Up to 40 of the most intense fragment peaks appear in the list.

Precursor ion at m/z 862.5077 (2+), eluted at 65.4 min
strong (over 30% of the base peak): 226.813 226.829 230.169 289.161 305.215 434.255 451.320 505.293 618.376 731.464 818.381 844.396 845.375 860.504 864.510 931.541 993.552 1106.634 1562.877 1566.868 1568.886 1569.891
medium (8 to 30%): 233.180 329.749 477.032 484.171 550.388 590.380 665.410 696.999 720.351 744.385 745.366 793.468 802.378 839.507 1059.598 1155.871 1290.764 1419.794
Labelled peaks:
y1	451.320
y2	550.388
y3	665.410
y4	793.468
y5	864.510
y6	993.552
y7	1106.634
y9	1290.764
b1	434.255
b2	505.293
b3	618.376
b4	731.464
b5	860.504
b6	931.541
b7	1059.598
a3	590.380
cleaved tag	305.215
Peptide candidates:
* (tmtpro)-EAILEAQS(fo)VK(tmtpro): strong
Elemental formula: C64[13C]14H132N14[15N]4O24 | Theoretical neutral mass: 1723.0013 Da | Neutral mass: 1723.001 Da

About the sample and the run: Digestion: trypsin. The mass spectrometer used for acquisition was Orbitrap Fusion Lumos.